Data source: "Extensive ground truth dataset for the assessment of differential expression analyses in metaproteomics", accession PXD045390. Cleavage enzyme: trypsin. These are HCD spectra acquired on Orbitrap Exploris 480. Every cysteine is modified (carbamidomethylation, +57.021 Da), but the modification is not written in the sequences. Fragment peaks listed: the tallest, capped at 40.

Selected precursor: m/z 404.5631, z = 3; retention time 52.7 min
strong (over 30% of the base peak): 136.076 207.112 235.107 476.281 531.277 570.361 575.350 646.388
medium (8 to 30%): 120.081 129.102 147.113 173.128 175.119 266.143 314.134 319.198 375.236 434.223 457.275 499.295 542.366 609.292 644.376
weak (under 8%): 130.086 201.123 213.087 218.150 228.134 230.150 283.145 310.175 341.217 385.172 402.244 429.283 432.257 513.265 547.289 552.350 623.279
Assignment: KAGIEVDPNLR (good, 90%)
Molecular formula: C52H90N16O17
Precursor neutral mass: 1210.667 Da
Annotated peaks: 120.081: b3-18^2; 175.119: y1; 402.244: y3; 499.295: b5
Probable co-eluting peptide: TKGGIIIPDTAK, charge 3, m/z 405.24; its peaks: 147.113: y1; 218.150: y2; 230.150: b2; 319.198: y3; 434.223: y4; 457.275: b5; 531.277: y5; 570.361: b6